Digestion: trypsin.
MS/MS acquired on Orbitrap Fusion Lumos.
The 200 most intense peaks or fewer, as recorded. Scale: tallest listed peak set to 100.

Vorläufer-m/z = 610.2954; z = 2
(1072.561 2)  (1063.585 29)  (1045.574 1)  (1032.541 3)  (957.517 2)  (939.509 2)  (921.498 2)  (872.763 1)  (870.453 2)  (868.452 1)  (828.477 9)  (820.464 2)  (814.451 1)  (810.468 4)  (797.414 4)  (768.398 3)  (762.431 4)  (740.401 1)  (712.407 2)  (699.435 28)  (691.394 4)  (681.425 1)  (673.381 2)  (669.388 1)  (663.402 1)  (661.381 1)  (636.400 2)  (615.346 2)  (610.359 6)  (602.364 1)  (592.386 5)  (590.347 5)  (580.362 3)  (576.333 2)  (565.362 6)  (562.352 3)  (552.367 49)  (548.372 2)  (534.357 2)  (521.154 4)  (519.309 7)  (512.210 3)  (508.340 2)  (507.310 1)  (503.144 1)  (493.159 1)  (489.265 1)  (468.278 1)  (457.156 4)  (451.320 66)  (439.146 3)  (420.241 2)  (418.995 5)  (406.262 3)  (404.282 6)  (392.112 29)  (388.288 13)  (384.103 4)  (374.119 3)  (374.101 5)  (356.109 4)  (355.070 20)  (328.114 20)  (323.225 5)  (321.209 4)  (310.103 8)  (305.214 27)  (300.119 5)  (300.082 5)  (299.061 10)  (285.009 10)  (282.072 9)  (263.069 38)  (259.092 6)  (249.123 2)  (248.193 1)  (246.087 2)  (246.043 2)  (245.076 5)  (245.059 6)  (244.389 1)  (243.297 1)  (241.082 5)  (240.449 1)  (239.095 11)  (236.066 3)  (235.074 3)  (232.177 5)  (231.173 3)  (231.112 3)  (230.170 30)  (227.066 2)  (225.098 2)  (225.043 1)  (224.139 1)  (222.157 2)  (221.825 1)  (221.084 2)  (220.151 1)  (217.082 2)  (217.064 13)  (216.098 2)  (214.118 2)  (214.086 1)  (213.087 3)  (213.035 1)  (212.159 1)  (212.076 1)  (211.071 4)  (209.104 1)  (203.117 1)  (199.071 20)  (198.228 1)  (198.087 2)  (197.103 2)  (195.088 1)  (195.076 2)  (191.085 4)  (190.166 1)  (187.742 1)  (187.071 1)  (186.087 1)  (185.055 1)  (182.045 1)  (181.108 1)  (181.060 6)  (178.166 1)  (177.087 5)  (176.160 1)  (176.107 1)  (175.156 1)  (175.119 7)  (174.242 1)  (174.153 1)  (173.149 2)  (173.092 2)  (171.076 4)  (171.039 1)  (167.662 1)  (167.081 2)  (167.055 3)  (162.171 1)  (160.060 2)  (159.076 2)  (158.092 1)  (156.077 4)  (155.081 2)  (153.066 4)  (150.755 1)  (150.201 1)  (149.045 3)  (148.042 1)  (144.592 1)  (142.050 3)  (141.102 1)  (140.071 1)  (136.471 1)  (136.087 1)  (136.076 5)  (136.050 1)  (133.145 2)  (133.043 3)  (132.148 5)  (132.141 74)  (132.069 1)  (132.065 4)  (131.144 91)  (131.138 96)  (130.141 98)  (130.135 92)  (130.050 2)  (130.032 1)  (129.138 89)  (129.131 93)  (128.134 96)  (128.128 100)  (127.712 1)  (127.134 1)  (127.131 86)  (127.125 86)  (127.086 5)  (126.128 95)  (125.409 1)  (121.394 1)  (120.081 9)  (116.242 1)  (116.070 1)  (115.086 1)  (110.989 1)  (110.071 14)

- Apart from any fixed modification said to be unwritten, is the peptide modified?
  Yes. What should be reported: oxidation on M1 and a TMTpro tag on K7.

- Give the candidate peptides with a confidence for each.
  M[Oxidation]DEEFTK[TMTpro]
Estimated confidence: high

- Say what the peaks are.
  128.128 reporter, 130.141 reporter, 128.134 reporter, 131.138 reporter, 126.128 reporter, 129.131 reporter, 130.135 reporter, 131.144 reporter, 129.138 reporter, 127.125 reporter, 127.131 reporter, 132.141 reporter, 451.320 y1, 552.367 y2, 263.069 b2, 392.112 b3, 699.435 y3, 305.214 whole tag, 328.114 b3-CH4SO, 199.071 b2-CH4SO, 120.081 imm F, 828.477 y4, 245.059 b2-H2O, 374.101 b3-H2O, 132.148 reporter, 521.154 b4, 457.156 b4-CH4SO, 356.109 int. DEE-H2O, 810.468 y4-H2O, 374.119 int. DEE, 235.074 a2, 957.517 y5, 534.357 y2-H2O, 133.145 reporter, 939.509 y5-H2O, 493.159 a4, 503.144 b4-H2O, 127.134 reporter, 681.425 y3-H2O